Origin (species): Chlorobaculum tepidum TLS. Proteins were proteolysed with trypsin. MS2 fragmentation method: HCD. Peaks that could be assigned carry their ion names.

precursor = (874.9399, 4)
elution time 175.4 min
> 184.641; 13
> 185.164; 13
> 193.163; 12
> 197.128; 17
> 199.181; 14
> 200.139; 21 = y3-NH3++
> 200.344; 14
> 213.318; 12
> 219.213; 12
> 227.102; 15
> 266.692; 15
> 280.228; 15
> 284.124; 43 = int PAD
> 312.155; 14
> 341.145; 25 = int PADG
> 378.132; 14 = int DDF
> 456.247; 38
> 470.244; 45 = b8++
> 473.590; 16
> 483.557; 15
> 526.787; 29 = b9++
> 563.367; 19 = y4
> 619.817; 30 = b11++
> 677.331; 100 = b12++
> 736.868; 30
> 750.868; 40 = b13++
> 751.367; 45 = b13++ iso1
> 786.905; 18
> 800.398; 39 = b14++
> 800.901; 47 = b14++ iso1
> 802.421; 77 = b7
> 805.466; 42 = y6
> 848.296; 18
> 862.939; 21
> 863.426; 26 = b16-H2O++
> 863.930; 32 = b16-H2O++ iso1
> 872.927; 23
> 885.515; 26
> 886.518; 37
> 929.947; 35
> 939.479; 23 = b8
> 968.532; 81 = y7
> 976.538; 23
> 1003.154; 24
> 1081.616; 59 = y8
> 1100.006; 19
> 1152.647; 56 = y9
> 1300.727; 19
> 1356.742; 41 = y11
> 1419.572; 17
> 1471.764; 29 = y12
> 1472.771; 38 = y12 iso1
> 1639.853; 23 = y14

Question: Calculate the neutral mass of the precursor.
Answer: Mass (neutral) 3495.730 Da, computed as (m/z − 1.00728) × 4.

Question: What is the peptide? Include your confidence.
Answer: LRQEFGAHLADDFVSGNPADGFAIYNQFLKR
Match confidence: confident